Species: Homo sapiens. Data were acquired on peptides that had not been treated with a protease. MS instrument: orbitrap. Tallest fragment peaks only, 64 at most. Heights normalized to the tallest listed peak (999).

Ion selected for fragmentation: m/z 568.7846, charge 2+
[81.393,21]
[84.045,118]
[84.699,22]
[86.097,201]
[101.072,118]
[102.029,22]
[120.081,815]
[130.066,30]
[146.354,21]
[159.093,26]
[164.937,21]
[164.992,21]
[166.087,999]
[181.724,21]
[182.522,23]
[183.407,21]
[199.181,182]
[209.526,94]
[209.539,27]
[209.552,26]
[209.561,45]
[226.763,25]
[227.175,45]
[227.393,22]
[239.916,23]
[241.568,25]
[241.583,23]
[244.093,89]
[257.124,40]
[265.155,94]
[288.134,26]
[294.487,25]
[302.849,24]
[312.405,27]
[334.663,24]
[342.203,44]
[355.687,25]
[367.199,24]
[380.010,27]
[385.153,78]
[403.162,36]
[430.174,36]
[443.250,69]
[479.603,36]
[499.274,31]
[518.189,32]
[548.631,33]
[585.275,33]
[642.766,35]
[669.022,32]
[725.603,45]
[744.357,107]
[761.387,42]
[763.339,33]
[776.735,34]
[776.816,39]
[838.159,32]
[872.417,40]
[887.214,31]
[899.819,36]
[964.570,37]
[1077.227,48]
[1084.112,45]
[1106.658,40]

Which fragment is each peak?
166.087 (y1 +F); 265.155 (y2 +V); 227.175 (b2 +LL); 342.203 (b3 +D); 443.250 (b4 +T); 744.357 (b6 +WD); 872.417 (b7 +Q); 199.181 (a2); 244.093 (int. DQ); 288.134 (int. TW); 385.153 (int. DTW-18); 403.162 (int. DTW); 430.174 (int. WDQ); 518.189 (int. DTWD); 84.045 (Imm-Q-17); 86.097 (Imm-L/I); 101.072 (Imm-Q); 120.081 (Imm-F); 159.093 (Imm-W)

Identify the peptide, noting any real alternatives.
LLDTWDQVF
Probability correct: 99%

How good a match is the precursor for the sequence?
The calculated m/z is 568.7848, so the error is -0.3 ppm.

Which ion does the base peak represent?
The peak at m/z 166.087 is y1: the last residue (F), charge 1+.

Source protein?
Gelsolin (GSN, P06396), residues 700 to 708; it is shared, with other genes numbering 2.